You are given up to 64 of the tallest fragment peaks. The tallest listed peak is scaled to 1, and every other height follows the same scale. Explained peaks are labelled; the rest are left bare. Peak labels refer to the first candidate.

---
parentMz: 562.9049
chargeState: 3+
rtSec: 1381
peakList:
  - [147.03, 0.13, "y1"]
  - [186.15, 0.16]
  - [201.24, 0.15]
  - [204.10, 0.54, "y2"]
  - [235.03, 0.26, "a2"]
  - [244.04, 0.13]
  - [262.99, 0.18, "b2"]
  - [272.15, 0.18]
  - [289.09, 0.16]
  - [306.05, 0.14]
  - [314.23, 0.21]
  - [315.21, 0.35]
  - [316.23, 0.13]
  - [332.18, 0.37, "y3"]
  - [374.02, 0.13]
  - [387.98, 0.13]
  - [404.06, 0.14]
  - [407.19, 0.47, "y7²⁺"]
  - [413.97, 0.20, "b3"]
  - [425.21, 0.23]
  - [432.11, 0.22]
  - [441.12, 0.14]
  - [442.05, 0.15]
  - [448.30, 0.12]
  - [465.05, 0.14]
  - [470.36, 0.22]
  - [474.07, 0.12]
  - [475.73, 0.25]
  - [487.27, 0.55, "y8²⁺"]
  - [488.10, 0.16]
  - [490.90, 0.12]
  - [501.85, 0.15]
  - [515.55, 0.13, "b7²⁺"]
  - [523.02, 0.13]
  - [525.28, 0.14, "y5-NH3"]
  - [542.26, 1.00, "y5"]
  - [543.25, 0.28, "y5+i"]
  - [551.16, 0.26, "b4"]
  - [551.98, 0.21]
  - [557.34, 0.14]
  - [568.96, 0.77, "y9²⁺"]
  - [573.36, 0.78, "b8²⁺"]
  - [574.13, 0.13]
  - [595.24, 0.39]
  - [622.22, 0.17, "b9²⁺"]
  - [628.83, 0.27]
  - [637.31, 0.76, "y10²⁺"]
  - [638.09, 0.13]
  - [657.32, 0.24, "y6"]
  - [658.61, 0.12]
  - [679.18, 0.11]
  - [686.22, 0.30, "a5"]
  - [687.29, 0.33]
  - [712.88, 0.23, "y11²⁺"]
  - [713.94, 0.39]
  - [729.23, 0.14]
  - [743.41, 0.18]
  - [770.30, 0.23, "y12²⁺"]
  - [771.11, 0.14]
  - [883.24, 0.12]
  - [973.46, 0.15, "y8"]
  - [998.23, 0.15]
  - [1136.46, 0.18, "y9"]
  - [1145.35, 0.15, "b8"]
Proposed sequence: FDC[Trioxidation]HYC[Carbamidomethyl]RDPLQGK - probable
Precursor error: +0.1 ppm
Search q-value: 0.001
Organism: Homo sapiens
Measured neutral mass: 1685.693 Da
Order taken from the database: none

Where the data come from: Sample species: Homo sapiens. Recorded for this sample: material: skeletal muscle biopsy; clinical group: healthy (no neuromuscular disorder); extract: whole tissue protein lysate, tryptic digest. Enzyme: trypsin. Fragmentation by HCD; spectra measured on Orbitrap Fusion Lumos. Fragment m/z values are accurate only to about 0.5.